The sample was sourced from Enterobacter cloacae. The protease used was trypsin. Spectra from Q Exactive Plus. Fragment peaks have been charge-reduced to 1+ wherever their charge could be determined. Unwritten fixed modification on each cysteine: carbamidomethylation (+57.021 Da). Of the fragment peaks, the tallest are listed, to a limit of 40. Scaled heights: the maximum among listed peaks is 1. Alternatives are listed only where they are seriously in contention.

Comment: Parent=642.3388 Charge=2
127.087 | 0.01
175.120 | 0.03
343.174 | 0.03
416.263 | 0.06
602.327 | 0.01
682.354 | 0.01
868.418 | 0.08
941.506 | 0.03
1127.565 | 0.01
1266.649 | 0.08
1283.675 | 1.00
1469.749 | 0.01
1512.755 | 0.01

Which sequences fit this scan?
RGEPLEADIQR (0.99)

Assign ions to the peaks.
175.120: y1 | 416.263: y3 | 602.327: y5 | 941.506: y8 | 1127.565: y10 | 343.174: b3 | 682.354: b6 | 868.418: b8 | 1283.675: parent

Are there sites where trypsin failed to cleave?
Yes: after R1 (1 in all).

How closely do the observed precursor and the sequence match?
The m/z should be 642.3388 in theory, so the error is +0.1 ppm.

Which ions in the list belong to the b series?
b3, b6 and b8.